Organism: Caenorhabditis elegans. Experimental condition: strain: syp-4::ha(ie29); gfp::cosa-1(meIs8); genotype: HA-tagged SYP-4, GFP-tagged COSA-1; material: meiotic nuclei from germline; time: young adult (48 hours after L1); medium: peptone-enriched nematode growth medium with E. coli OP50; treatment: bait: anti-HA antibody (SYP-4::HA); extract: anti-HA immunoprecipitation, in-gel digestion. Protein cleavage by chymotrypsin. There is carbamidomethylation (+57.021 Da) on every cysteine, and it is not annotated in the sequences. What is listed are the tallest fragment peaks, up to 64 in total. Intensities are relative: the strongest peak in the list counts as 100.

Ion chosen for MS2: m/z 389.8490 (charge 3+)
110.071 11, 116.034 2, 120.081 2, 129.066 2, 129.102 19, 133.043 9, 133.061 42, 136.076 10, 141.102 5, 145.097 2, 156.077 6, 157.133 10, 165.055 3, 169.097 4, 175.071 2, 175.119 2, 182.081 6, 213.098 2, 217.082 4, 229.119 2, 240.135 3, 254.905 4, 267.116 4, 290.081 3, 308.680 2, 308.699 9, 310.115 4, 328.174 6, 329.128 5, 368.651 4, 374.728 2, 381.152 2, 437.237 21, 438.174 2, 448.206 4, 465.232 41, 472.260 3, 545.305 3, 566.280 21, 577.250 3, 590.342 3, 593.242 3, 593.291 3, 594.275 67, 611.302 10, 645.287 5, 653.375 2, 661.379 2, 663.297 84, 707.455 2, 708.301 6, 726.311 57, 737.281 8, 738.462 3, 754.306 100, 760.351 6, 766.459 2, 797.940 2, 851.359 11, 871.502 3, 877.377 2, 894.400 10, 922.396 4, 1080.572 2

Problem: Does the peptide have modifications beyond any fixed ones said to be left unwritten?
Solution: No, nothing to report.

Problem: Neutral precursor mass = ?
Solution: Evaluating 3 × (m/z − 1.00728) gives 1166.525 Da.

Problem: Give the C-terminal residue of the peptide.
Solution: Asparagine, symbol N.

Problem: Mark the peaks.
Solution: y1 +N 133.061, b3 +RGN 328.174, b4 +H 465.232, b5 +E 594.275, b6 +C 754.306, b7 +P 851.359, b8 +A 922.396, y1-NH3 116.034, y2-NH3 229.119, b3-NH3(2+) 156.077, b4-NH3 448.206, b5-NH3 577.250, b6-NH3 737.281, b6-H2O(2+) 368.651, a4 437.237, a5 566.280, a6 726.311, a8 894.400, int(PA-CO) 141.102, int(PA) 169.097, int(EC) 290.081, int(CPA) 329.128, int(NHE) 381.152, int(GNHE) 438.174, Imm-H 110.071, Imm-C(cam) 133.043

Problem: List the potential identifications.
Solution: RGNHECPAIN (99%)

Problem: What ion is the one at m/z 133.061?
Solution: m/z 133.061 is assigned as y1, that is, the last residue (N), charge 1+.

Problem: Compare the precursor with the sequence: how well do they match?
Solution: Calc. m/z 389.8490, error +0.1 ppm.

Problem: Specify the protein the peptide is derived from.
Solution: Serine/threonine-protein phosphatase PP1-gamma (gsp-3, O02658), residues 120 to 129 (not unique: other genes encoding it, 1).